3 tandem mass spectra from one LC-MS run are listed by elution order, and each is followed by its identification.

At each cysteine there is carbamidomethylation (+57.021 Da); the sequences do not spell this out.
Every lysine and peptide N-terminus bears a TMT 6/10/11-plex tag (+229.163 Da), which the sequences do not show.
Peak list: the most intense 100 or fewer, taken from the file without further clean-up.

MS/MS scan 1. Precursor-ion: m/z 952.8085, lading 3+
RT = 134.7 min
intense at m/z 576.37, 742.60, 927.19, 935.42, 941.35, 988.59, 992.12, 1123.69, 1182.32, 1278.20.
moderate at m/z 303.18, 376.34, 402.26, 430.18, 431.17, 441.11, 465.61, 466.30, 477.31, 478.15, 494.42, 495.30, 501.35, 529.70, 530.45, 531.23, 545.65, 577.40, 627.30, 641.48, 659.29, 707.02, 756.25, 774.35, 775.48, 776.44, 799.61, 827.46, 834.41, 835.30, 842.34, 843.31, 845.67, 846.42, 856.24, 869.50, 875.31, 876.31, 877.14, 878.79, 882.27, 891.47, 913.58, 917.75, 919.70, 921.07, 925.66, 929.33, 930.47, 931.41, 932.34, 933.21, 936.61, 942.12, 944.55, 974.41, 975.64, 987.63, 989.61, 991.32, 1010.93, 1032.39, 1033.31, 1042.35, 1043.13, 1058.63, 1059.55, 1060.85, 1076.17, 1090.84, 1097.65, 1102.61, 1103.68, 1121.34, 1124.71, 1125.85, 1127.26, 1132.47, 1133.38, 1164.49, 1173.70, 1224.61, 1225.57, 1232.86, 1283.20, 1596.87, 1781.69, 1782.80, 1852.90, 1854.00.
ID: VTDNM[Oxidation]LYAAGMALSAQVTDEQVQR
Probability correct: 90%
Next best: n/a
Annotation: 742.60 b12²⁺; 891.47 a6; 875.31 y7; 991.32 b17²⁺; 774.35 y6; 530.45 y4; 1224.61 b9; 707.02 b11²⁺; 1173.70 y10; 1042.35 b18²⁺; 659.29 y5 or b4; 1102.61 y9; 974.41 y8; 430.18 b2; 303.18 y2; 775.48 y6+i; 1596.87 b13; 876.31 y7+i; 842.34 b14²⁺; 1225.57 b9+i

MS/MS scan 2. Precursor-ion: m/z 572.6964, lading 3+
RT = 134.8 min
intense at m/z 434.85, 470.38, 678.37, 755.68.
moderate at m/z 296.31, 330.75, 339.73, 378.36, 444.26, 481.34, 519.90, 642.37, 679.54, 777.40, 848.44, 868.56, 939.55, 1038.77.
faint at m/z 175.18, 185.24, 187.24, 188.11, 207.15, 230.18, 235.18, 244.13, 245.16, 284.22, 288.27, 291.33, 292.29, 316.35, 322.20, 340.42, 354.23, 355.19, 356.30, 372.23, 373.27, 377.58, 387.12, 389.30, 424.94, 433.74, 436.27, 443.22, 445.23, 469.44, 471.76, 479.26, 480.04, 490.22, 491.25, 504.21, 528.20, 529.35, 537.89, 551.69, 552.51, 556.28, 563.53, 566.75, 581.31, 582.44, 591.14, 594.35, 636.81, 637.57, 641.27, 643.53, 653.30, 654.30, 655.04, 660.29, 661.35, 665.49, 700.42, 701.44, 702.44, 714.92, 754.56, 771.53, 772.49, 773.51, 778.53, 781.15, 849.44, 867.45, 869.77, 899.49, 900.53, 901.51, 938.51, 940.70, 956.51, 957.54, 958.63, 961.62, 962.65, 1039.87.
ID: ALDLILAVPHGVLR
Probability correct: 99%
Next best: n/a
Annotation: 678.37 y6; 434.85 b6²⁺ or y12³⁺; 470.38 b7²⁺; 679.54 y6+i; 339.73 y6²⁺; 939.55 b7; 642.37 b4; 848.44 y8; 378.36 b5²⁺; 1038.77 b8; 777.40 y7; 444.26 y4; 481.34 y9²⁺; 868.56 b6; 519.90 b8²⁺; 291.33 y5²⁺; 940.70 b7+i; 961.62 y9; 581.31 y5; 771.53 b13²⁺; 389.30 y7²⁺; 636.81 b10²⁺; 1039.87 b8+i; 849.44 y8+i; 424.94 y8²⁺; 643.53 b4+i; 778.53 y7+i; 445.23 y4+i; 962.65 y9+i; 582.44 y5+i

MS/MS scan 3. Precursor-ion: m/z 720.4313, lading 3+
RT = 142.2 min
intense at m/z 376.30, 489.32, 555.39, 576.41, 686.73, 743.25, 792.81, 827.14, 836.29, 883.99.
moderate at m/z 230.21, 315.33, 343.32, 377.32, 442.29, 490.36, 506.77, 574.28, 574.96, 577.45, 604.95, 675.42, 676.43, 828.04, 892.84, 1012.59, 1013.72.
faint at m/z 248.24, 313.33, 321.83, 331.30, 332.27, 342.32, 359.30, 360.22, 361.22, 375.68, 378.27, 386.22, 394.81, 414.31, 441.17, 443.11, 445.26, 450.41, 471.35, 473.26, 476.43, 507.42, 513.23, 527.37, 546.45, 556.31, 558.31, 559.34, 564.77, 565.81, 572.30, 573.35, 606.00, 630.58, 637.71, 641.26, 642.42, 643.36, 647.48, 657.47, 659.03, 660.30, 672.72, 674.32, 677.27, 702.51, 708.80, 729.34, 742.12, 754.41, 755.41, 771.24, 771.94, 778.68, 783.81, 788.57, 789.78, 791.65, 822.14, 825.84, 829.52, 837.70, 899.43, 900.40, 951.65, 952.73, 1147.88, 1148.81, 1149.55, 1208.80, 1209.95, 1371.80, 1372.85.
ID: SPVEEQLPVYIVSLK
Probability correct: 99%
Next best: n/a
Annotation: 792.81 b12²⁺; 743.25 b11²⁺; 376.30 y1; 836.29 b13²⁺; 827.14 b13-H2O²⁺; 686.73 b10²⁺; 489.32 y2; 576.41 y3; 555.39 b8²⁺; 1012.59 b7; 675.42 y4; 1013.72 b7+i; 604.95 b9²⁺; 377.32 y1+i; 892.84 b14²⁺; 577.45 y3+i; 490.36 y2+i; 506.77 b7²⁺; 676.43 y4+i; 574.28 y8²⁺; 558.31 y3-H2O; 788.57 y5; 1208.80 b9; 899.43 b6; 1147.88 y8; 642.42 b4; 951.65 y6; 471.35 y2-H2O; 1148.81 y8+i; 414.31 b2; 900.40 b6+i; 476.43 y6²⁺; 952.73 y6+i; 643.36 b4+i; 559.34 y3-H2O+i

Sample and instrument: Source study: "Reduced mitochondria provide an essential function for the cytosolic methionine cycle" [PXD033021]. This sample is of Paratrimastix pyriformis origin. Sample details: material: cells; tmt channels: differential centrifugation subcellular fractions (LOPIT). The protease used was trypsin. Spectra from Orbitrap Fusion, fragmentation method CID. Fragment tolerance: 0.5 m/z.